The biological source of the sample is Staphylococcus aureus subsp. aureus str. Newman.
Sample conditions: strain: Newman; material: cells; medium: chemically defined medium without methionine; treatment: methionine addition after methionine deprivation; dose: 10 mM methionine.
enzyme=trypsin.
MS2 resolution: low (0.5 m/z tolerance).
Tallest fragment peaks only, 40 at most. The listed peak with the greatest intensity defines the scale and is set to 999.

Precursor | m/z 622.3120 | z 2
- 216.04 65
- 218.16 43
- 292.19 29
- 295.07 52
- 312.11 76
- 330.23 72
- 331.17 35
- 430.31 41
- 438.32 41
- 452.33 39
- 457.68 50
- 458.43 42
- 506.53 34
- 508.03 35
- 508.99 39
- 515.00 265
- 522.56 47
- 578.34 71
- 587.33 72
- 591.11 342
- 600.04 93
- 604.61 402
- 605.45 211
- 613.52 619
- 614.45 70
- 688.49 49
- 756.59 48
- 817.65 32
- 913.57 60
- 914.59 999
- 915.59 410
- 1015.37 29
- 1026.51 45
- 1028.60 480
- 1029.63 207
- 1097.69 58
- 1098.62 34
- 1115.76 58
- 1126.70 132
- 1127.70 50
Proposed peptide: [Carbamidomethyl]-ASNPEEEVIAK, 0.65
Neutral mass: 1242.609 Da
Explained peaks:
m/z 216.04: b(2)
m/z 218.16: y(2)
m/z 312.11: b(3)-18
m/z 330.23: b(3)
m/z 430.31: y(4)
m/z 515.00: y(9)^2
m/z 613.52: parent-18^2
m/z 688.49: y(6)
m/z 817.65: y(7)
m/z 913.57: b(8)
m/z 914.59: y(8)
m/z 915.59: y(8) M+1
m/z 1026.51: b(9)
m/z 1028.60: y(9)
m/z 1029.63: y(9) M+1
m/z 1115.76: y(10)